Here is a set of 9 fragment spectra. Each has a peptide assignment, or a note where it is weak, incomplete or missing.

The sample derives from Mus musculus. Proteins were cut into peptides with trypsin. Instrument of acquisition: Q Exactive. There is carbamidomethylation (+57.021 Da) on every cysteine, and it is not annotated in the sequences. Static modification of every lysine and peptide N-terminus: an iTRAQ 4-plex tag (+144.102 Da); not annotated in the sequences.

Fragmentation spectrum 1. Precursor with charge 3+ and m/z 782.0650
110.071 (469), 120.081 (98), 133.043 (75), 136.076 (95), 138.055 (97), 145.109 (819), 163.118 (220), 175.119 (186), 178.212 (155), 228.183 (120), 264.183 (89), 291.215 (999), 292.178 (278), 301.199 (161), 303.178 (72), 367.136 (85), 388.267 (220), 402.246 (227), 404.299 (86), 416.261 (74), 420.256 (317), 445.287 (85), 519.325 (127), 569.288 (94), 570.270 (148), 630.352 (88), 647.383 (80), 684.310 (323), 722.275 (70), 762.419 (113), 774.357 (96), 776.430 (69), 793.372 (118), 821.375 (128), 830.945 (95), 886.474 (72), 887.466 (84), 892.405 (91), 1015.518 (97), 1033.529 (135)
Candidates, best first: {"FYN[+0.9840]NHAFKEQEQVEK": "70%", "FYNN[+0.9840]HAFKEQEQVEK": "30%"}
Same sequence; the site is what is uncertain.
Peak assignments (best match): y1 +K at 291.215 | y2 +E at 420.256 | y3 +V at 519.325 | y4 +Q at 647.383 | y5 +E at 776.430 | y7 +EQ at 1033.529 | y10++ +AFK at 762.419 | y11++ +H at 830.945 | b1 +F at 292.178 | b3 +YN[+0.9840] at 570.270 | b4 +N at 684.310 | b5 +H at 821.375 | b6 +A at 892.405 | y2-H2O at 402.246 | y4-NH3 at 630.352 | y6-H2O at 886.474 | y6-NH3 at 887.466 | y7-H2O at 1015.518 | a1 at 264.183 | a5 at 793.372 | int N[+0.9840]NH at 367.136 | H immonium at 110.071 | F immonium at 120.081 | Y immonium at 136.076 | whole tag at 145.109

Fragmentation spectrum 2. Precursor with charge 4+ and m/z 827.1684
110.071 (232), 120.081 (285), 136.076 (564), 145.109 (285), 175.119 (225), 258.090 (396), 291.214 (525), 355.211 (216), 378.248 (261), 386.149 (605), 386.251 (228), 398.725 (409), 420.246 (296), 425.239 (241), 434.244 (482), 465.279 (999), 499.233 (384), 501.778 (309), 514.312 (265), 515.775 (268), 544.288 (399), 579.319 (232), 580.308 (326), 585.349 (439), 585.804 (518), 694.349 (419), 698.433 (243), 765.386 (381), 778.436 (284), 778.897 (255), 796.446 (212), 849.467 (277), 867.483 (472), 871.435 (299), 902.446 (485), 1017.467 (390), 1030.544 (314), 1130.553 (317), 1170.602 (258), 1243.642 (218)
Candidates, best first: {"KYESAYGTQFTPCQLLLDHANN[+0.9840]SSK": "80%", "KYESAYGTQFTPCQLLLDHAN[+0.9840]NSSK": "20%"}
Same sequence; the site is what is uncertain.
Peak assignments (best match): y1 +K at 291.214 | y2 +S at 378.248 | y3 +S at 465.279 | y4 +N[+0.9840] at 580.308 | y5 +N at 694.349 | y6 +A at 765.386 | y7 +H at 902.446 | y8 +D at 1017.467 | y9 +L at 1130.553 | y10 +L at 1243.642 | y14++ at 871.435 | b3++ +KYE at 355.211 | b4 +S at 796.446 | b4++ at 398.725 | b5 +A at 867.483 | b5++ at 434.244 | b6 +Y at 1030.544 | b6++ at 515.775 | b7++ +G at 544.288 | b4-H2O at 778.436 | b5-H2O at 849.467 | b5-H2O++ at 425.239 | b8-H2O at 1170.602 | b8-H2O++ at 585.804 | int PC at 258.090 | int PCQ at 386.149 | int PCQL at 499.233 | H immonium at 110.071 | F immonium at 120.081 | Y immonium at 136.076 | whole tag at 145.109

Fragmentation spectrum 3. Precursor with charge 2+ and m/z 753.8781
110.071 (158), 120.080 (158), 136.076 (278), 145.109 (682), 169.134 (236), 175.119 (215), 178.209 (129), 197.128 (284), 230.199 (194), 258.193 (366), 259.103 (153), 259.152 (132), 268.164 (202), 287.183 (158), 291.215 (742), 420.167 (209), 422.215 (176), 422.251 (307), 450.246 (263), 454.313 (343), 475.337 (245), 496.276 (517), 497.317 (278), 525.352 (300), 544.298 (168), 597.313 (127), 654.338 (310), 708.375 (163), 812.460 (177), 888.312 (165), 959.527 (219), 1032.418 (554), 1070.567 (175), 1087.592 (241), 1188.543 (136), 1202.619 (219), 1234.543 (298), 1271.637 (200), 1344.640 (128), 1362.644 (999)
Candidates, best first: {"CDQFVTDALK and a sodium ion in place of a proton (+21.982 Da), position not fixed by the fragments": "90%"}
Peak assignments: y1 +K at 291.215 | y3 +AL at 475.337 | y6 +VTD[+21.9819] at 812.460 | y7 +F at 959.527 | y8 +Q at 1087.592 | y8++ at 544.298 | y9 +D at 1202.619 | b2 +CD at 420.167 | b7 at 1032.418 | y8-NH3 at 1070.567 | F immonium at 120.080 | whole tag at 145.109

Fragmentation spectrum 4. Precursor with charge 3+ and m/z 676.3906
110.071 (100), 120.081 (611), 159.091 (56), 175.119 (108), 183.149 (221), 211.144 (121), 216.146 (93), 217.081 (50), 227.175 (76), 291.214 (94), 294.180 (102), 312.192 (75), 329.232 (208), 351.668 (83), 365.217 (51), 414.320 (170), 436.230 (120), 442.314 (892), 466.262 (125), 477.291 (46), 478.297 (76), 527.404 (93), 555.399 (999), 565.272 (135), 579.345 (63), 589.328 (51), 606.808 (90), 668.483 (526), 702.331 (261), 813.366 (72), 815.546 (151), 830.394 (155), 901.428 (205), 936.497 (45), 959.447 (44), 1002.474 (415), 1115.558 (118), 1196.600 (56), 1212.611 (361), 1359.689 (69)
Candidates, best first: {"ALLLLFPLTAQHENFR": "99%"}
Peak assignments: y1 +R at 175.119 | y3 +NF at 436.230 | y4 +E at 565.272 | y5 +H at 702.331 | y5++ at 351.668 | y6 +Q at 830.394 | y7 +A at 901.428 | y8 +T at 1002.474 | y9 +L at 1115.558 | y10 +P at 1212.611 | y10++ at 606.808 | y11 +F at 1359.689 | b1 +A at 216.146 | b2 +L at 329.232 | b3 +L at 442.314 | b4 +L at 555.399 | b5 +L at 668.483 | b6 +F at 815.546 | y6-NH3 at 813.366 | a3 at 414.320 | a4 at 527.404 | int PL-CO at 183.149 | int PL at 211.144 | int LL at 227.175 | int PLT-H2O at 294.180 | int PLT at 312.192 | H immonium at 110.071 | F immonium at 120.081

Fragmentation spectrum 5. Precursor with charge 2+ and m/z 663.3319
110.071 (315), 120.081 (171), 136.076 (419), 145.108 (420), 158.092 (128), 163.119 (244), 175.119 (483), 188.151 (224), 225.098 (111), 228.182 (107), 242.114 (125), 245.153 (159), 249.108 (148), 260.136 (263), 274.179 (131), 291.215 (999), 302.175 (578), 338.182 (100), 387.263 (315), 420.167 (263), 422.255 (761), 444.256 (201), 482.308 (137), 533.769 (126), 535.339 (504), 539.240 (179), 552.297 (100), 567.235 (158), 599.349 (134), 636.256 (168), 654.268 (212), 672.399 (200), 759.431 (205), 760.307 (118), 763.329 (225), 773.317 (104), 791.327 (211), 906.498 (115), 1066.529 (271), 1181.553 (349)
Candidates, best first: {"N[+0.9840]CFSHLMK": "99%"}
Peak assignments: y1 +K at 291.215 | y2 +M at 422.255 | y3 +L at 535.339 | y4 +H at 672.399 | y5 +S at 759.431 | y6 +F at 906.498 | y7 +C at 1066.529 | y7++ at 533.769 | b1 +N[+0.9840] at 260.136 | b2 +C at 420.167 | b3 +F at 567.235 | b4 +S at 654.268 | b5 +H at 791.327 | b4-H2O at 636.256 | b5-H2O at 773.317 | a3 at 539.240 | a5 at 763.329 | int SH at 225.098 | int SHL at 338.182 | H immonium at 110.071 | F immonium at 120.081 | whole tag at 145.108

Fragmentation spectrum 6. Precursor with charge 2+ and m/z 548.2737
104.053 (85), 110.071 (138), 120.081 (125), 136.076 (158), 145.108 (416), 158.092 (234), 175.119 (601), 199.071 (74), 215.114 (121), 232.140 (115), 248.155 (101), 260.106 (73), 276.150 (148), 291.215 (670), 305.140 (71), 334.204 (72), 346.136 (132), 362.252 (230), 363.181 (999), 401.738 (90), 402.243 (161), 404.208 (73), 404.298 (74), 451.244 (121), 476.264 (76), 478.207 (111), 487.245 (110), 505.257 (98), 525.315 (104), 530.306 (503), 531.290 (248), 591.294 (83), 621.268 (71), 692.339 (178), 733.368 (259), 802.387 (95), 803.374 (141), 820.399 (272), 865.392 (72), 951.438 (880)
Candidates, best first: {"MQTLDMGR": "99%"}
Peak assignments: y1 +R at 175.119 | y2 +G at 232.140 | y3 +M at 363.181 | y4 +D at 478.207 | y5 +L at 591.294 | y6 +T at 692.339 | y7 +Q at 820.399 | b1 +M at 276.150 | b2 +Q at 404.208 | b3 +T at 505.257 | b5 +LD at 733.368 | y1-NH3 at 158.092 | y2-NH3 at 215.114 | y7-H2O at 802.387 | y7-NH3 at 803.374 | b3-H2O at 487.245 | a1 at 248.155 | M immonium at 104.053 | whole tag at 145.108

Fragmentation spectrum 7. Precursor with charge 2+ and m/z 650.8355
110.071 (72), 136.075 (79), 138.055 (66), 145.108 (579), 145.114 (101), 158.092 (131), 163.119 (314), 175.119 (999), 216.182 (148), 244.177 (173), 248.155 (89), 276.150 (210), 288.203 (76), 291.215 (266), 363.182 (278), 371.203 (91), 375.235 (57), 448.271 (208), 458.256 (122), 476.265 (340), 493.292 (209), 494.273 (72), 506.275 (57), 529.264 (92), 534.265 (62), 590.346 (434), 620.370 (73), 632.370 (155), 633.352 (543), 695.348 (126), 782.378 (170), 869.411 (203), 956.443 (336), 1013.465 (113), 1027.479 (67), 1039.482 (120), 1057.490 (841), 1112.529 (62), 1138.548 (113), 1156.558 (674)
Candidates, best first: {"VTSSSGSYGGVR": "99%"}
Peak assignments: y1 +R at 175.119 | y7 at 695.348 | y8 +S at 782.378 | y9 +S at 869.411 | y10 +S at 956.443 | y11 +T at 1057.490 | b1 +V at 244.177 | b10 at 1027.479 | y1-NH3 at 158.092 | y4-NH3 at 371.203 | y5-NH3 at 534.265 | y11-H2O at 1039.482 | a1 at 216.182 | Y immonium at 136.075 | whole tag at 145.108

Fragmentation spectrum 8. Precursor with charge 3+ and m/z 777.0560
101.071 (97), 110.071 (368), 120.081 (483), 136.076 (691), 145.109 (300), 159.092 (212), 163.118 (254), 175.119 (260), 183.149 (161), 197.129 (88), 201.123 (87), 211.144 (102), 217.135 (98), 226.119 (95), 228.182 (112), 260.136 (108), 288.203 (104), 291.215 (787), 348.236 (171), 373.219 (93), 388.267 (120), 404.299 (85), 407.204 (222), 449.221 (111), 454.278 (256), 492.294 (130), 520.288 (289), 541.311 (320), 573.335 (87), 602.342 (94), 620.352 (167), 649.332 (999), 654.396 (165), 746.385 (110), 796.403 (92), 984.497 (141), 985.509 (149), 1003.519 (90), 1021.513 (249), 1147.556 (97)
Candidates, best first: {"DFLEPLSGLYSCM[+15.9949]LSYK isolated at M+2": "99%"}
Peak assignments: y1 +K at 291.215 | y2 +Y at 454.278 | y3 +S at 541.311 | y4 +L at 654.396 | b1 +D at 260.136 | b2 +F at 407.204 | b3 +L at 520.288 | b4 +E at 649.332 | b5 +P at 746.385 | b8 +LSG at 1003.519 | y7-CH4SO at 984.497 | y8-CH4SO at 1147.556 | b8-H2O at 985.509 | a3 at 492.294 | int PL-CO at 183.149 | int LS at 201.123 | int PL at 211.144 | F immonium at 120.081 | Y immonium at 136.076 | whole tag at 145.109

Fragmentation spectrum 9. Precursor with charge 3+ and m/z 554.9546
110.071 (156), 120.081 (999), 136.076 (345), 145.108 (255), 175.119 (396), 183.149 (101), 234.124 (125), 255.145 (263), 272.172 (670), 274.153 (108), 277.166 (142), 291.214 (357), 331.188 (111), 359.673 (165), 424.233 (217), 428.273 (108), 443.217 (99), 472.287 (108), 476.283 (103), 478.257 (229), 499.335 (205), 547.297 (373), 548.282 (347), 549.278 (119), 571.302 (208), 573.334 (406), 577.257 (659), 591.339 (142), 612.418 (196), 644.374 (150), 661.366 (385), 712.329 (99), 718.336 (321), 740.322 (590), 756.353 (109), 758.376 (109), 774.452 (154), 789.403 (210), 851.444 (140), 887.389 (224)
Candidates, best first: {"DSTEYFIIFEPR isolated at M+2": "99%"}
Peak assignments: y1 +R at 175.119 | y2 +P at 272.172 | y4 +FE at 548.282 | y5 +I at 661.366 | y5++ at 331.188 | y6 +I at 774.452 | b4 at 577.257 | b5 +Y at 740.322 | b6 +F at 887.389 | y2-NH3 at 255.145 | a5 at 712.329 | F immonium at 120.081 | Y immonium at 136.076 | whole tag at 145.108